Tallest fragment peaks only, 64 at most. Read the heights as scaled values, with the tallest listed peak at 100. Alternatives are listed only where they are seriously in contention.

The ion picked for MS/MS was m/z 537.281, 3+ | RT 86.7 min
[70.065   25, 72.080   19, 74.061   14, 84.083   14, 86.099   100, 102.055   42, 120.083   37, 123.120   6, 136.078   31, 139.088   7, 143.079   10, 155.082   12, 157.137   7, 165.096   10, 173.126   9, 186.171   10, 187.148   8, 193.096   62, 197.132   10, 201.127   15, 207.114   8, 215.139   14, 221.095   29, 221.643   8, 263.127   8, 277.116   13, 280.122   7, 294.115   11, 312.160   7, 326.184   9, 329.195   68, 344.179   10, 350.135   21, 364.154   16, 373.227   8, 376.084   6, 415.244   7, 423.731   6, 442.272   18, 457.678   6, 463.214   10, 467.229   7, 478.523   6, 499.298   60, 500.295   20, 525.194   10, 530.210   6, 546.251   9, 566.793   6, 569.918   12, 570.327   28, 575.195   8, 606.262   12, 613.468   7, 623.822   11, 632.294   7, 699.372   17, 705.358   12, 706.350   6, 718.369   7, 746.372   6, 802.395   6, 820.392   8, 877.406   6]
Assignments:
* 329.195 = y3 +PGR
* 442.272 = y4 +L
* 221.643 = y4^2+
* 499.298 = y5 +G
* 570.327 = y6 +A
* 699.372 = y7 +E
* 423.731 = y8^2+ +F
* 221.095 = b2 +GY
* 350.135 = b3 +E
* 463.214 = b4 +L
* 312.160 = y3-17
* 546.251 = b5-18
* 746.372 = b7-18
* 193.096 = a2
* 155.082 = internal PG
* 215.139 = internal LT
* 277.116 = internal FE
* 344.179 = internal ELT
* 70.065 = immonium P
* 74.061 = immonium T
* 86.099 = immonium L/I
* 102.055 = immonium E
* 120.083 = immonium F
* 136.078 = immonium Y
Assignment: GYELTLSFEAGLPGR (prob. 0.99)
PTMs: none
Elemental formula: C73H112N18O23
Explained intensity: 64%
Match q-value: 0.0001
Neutral mass: 1608.821 Da
Order not fixed by the main ion series: G1-Y2, T5-S7, P13-R15

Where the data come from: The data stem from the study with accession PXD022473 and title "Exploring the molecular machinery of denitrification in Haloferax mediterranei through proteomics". The sample was prepared from Haloferax mediterranei ATCC 33500. Proteins were digested with trypsin. The fragmentation method was CID.